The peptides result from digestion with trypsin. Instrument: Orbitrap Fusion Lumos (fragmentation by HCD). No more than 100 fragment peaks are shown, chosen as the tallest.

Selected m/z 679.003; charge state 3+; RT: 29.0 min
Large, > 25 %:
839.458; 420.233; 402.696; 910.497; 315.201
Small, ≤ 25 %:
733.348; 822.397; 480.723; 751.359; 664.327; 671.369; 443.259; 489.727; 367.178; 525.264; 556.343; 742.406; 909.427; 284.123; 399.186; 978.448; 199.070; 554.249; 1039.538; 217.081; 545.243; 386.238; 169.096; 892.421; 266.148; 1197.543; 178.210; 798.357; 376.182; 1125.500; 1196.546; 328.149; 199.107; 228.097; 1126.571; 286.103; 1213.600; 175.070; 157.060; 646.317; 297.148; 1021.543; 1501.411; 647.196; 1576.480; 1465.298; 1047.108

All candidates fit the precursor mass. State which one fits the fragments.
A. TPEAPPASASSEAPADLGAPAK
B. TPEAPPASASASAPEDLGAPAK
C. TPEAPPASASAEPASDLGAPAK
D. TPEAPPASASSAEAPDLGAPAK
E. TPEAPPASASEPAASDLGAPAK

TPEAPPASASSEAPADLGAPAK, listed as A.

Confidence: 95%
Fragment ions:
internal SS-18: 157.06
internal AP: 169.10
internal SS: 175.07
internal SE-18: 199.07
b2: 199.11
internal SE: 217.08
internal APP: 266.15
internal PAD: 284.12
y3: 315.20
b3: 328.15
y4: 386.24
b4: 399.19
y9^2: 420.23
y5: 443.26
internal PADLGA: 525.26
y6: 556.34
b7-18: 646.32
b7: 664.33
y7: 671.37
b8-18: 733.35
y8: 742.41
b8: 751.36
b9: 822.40
y9: 839.46
b10: 909.43
y10: 910.50
b11-18: 978.45
y11: 1039.54
b12: 1125.50
y12: 1126.57
b13: 1196.55
b13+i: 1197.54
y13: 1213.60